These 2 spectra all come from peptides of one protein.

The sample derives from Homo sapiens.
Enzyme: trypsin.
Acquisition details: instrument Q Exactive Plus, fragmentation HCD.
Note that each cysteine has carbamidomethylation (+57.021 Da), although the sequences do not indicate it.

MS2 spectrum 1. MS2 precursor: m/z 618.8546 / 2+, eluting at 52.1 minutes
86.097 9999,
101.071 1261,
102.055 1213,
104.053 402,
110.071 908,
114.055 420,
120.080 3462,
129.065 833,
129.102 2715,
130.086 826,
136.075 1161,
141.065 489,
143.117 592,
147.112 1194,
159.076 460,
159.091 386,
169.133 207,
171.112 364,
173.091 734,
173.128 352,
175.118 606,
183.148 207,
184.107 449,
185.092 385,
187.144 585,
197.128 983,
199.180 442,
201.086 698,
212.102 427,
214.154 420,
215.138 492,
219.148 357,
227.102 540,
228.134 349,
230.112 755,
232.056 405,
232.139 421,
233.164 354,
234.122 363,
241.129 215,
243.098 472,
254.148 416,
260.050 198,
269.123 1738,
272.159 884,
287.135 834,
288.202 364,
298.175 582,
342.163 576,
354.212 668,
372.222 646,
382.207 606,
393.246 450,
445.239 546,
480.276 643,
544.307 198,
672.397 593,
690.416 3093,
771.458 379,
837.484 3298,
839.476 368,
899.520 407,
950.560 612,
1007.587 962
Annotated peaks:
ion	m/z
immonium L/I	86.10
a2	101.07
immonium F	120.08
b2	129.07
y1-H2O	129.10
y1-NH3	130.09
int. TG-H2O	141.07
int. GI-CO	143.12
y1	147.11
int. TG	159.08
int. GI	171.11
int. AT	173.09
b3-H2O	212.10
b3	230.11
int. TGI-H2O	254.15
b4-H2O	269.12
int. TGI	272.16
b4	287.14
int. PLS	298.18
b5-H2O	382.21
y3	393.25
int. FPLS	445.24
y4	480.28
int. PLSFV	544.31
y6-H2O	672.40
y6	690.42
y7	837.48
y8	950.56
y9	1007.59
First choice: GATGIFPLSFVK, 0.99

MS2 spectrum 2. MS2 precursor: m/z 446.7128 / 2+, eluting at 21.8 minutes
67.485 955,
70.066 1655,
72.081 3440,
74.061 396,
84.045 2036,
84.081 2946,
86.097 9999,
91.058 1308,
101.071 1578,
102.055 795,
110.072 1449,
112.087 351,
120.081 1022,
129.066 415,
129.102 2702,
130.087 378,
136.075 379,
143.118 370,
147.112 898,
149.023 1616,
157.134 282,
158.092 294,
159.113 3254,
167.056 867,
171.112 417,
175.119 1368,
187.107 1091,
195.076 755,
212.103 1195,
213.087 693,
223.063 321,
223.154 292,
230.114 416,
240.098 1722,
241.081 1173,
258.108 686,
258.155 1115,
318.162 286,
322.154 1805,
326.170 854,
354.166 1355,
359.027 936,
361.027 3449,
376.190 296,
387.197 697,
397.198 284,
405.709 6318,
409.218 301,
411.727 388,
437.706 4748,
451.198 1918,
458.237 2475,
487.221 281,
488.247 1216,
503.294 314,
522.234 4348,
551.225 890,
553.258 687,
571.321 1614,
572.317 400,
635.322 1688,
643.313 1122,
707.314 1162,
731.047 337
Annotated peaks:
ion	m/z
immonium E-H2O	84.05
immonium L/I	86.10
a1	101.07
immonium E	102.06
immonium R-NH3	112.09
y1-NH3	158.09
y1	175.12
a2	230.11
b2-H2O	240.10
b2-NH3	241.08
b2	258.11
y2-CH4SO	258.16
y5^2	318.16
y2	322.15
b3-NH3	354.17
y3-CH4SO	387.20
p-H2O^2	437.71
y3	451.20
y4-CH4SO	458.24
y4	522.23
b5-H2O	553.26
y5-CH4SO	571.32
y5	635.32
First choice: QEIAEM(ox)R, 0.99

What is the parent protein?
Neutrophil cytosol factor 4 (NCF4, Q15080).

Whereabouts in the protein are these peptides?
QEIAEMR (99-105), GATGIFPLSFVK (214-225).

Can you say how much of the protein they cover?
19 of the 339 residues, or 6%.